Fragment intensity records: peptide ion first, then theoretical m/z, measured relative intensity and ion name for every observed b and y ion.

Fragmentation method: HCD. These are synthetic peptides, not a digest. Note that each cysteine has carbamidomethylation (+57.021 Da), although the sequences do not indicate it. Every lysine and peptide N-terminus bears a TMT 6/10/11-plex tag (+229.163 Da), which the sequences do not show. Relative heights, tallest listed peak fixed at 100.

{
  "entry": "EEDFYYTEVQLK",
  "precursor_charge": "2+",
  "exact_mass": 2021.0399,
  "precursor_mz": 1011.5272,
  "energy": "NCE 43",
  "mzs": [359.213,376.276,488.255,489.360,603.282,617.418,716.487,750.351,845.529,913.414,946.577,1076.477,1109.640,1177.525,1306.568,1405.636],
  "intensities": [26,33,17,18,100,11,6,31,2,24,3,9,1,4,6,1],
  "ann": ["b1","y1","b2","y2","b3","y3","y4","b4","y5","b5","y6","b6","y7","b7","b8","b9"]
}

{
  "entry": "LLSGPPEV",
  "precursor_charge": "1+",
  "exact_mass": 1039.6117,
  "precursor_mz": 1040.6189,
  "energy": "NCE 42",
  "mzs": [247.129,343.254,344.182,441.234,456.338,543.370,600.392,697.445],
  "intensities": [2,100,19,20,48,32,18,2],
  "ann": ["y2","b1","y3","y4","b2","b3","b4","b5"]
}

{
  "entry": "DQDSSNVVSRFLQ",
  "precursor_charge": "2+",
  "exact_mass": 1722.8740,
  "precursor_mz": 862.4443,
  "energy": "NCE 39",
  "mzs": [345.197,473.256,563.330,588.283,650.362,659.333,675.315,732.868,749.430,762.347,789.410,876.390,962.542,975.458,1049.574,1074.526,1136.606,1161.558,1251.633,1379.691],
  "intensities": [84,18,10,100,18,25,19,6,15,17,11,95,12,68,10,24,93,7,11,34],
  "ann": ["b1","b2","y4","b3","y5","b10^2","b4","b11^2","y6","b5","b12^2","b6","y8","b7","y9","b8","y10","b9","y11","y12"]
}

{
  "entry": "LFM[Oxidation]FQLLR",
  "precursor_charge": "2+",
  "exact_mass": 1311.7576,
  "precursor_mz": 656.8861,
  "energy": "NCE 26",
  "mzs": [175.119,288.203,343.254,401.287,490.323,529.346,637.358,676.414,784.427,823.449,912.485,970.518,1025.569,1138.653],
  "intensities": [93,5,100,7,31,5,18,22,9,11,32,47,36,51],
  "ann": ["y1","y2","b1","y3","b2","y4","b3","y5","b4","y6","b5","y7","b6","b7"]
}

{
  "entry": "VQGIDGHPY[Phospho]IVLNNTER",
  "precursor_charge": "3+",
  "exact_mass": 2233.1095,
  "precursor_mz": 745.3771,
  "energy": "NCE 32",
  "mzs": [175.119,304.162,329.239,405.209,457.297,468.759,514.319,517.285,519.252,627.403,633.295,638.800,649.811,695.342,718.340,742.430,744.876,746.379,746.851,799.451,801.418,804.364,845.448,858.440,936.510,958.532,1030.506,1201.561,1298.614],
  "intensities": [8,2,6,2,4,16,3,1,3,4,10,12,100,6,2,25,8,100,9,24,4,1,11,2,29,10,2,4,16],
  "ann": ["y1","y2","b1","y3","b2","b7^2","b3","b8^2","y4","b4","y5","b9^2","y10^2","b10^2","y11^2","b5","b11^2","y6","y12^2","b6","b12^2","y13^2","y7","b13^2","b7","y8","b16^2","y9","y10"]
}

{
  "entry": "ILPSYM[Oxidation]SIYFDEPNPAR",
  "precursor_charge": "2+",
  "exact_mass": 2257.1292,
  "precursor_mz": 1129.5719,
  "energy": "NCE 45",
  "mzs": [175.119,246.156,343.209,343.254,456.338,457.252,553.391,554.305,640.423,683.347,798.374,803.486,853.380,945.442,1108.506,1221.590,1308.622],
  "intensities": [28,1,17,100,38,3,1,60,7,36,2,4,2,2,4,5,5],
  "ann": ["y1","y2","y3","b1","b2","y4","b3","y5","b4","y6","y7","b5","y14^2","y8","y9","y10","y11"]
}

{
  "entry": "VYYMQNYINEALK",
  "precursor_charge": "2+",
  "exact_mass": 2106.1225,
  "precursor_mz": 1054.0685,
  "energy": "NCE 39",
  "mzs": [329.239,376.276,489.360,492.302,560.397,655.365,689.440,786.406,803.482,914.464,916.567,1028.507,1079.630,1191.571,1193.673,1321.731,1452.772],
  "intensities": [100,84,38,85,45,69,19,36,43,30,23,30,10,19,10,7,5],
  "ann": ["b1","y1","y2","b2","y3","b3","y4","b4","y5","b5","y6","b6","y7","b7","y8","y9","y10"]
}

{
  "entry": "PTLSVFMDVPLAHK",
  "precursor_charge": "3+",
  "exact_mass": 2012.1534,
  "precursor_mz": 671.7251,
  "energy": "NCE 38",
  "mzs": [257.171,292.690,349.232,376.276,397.758,428.271,447.292,513.335,541.355,584.372,628.387,697.456,727.455,794.509,874.524,1005.564,1120.591,1219.659],
  "intensities": [48,47,22,82,83,9,18,87,20,72,42,26,81,100,52,5,93,12],
  "ann": ["y2^2","y3^2","y4^2","y1","y5^2","b2","y6^2","y2","b3","y3","b4","y4","b5","y5","b6","b7","b8","b9"]
}

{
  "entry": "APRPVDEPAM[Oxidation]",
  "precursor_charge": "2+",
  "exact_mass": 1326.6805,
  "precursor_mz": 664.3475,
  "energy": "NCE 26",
  "mzs": [237.090,301.207,334.143,375.745,433.258,463.186,497.780,546.306,554.361,581.825,774.334,865.509,994.552,1027.488,1162.642],
  "intensities": [9,34,35,7,100,21,98,15,8,54,7,47,33,39,16],
  "ann": ["y2","b1","y3","b5^2","b6^2","y4","b7^2","b8^2","b3","b9^2","y7","b6","b7","y9","b9"]
}